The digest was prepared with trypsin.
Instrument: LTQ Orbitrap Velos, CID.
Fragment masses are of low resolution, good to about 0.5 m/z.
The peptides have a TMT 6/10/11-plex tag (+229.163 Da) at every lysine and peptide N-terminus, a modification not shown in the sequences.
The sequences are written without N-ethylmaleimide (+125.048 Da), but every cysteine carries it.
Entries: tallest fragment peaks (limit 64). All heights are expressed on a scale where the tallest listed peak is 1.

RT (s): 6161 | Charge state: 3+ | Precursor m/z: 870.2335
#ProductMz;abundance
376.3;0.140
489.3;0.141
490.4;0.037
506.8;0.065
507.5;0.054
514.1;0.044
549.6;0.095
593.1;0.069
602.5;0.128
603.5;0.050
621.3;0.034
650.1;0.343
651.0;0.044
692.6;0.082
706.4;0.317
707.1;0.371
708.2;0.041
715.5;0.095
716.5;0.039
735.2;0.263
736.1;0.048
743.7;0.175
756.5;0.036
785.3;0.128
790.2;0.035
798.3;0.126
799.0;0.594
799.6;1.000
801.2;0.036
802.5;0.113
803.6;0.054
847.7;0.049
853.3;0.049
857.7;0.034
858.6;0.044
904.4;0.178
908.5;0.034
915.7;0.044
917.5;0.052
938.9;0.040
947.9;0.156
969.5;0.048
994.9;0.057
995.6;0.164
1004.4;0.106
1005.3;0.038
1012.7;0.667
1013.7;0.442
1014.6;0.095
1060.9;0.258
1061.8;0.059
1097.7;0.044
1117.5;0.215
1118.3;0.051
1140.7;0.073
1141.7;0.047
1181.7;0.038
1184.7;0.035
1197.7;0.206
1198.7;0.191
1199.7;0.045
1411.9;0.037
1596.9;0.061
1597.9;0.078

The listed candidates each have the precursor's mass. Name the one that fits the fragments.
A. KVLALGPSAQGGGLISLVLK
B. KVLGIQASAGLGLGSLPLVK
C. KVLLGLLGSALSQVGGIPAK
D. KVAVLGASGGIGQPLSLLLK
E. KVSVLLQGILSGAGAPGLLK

Choice D (KVAVLGASGGIGQPLSLLLK). Matched fragment ions of the b and y series: 12 for A, 9 for B, 8 for C, 30 for D and 12 for E.

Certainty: 99%
Fragment annotation:
376.3: y(1)
489.3: y(2)
490.4: y(2) iso1
506.8: y(7)^2
549.6: b(7)^2
602.5: y(3)
603.5: y(3) iso1
650.1: b(10)^2
706.4: b(11)^2
715.5: y(4)
716.5: y(4) iso1
735.2: b(12)^2
756.5: y(13)^2
799.0: b(13)^2
802.5: y(5)
803.6: y(5) iso1
847.7: b(14)^2
904.4: b(15)^2
915.7: y(6)
947.9: b(16)^2
969.5: b(5)
1004.4: b(17)^2
1012.7: y(7)
1013.7: y(7) iso1
1060.9: b(18)^2
1097.7: b(7)
1117.5: b(19)^2
1140.7: y(8)
1141.7: y(8) iso1
1184.7: b(8)
1197.7: y(9)
1198.7: y(9) iso1
1411.9: b(11)
1596.9: b(13)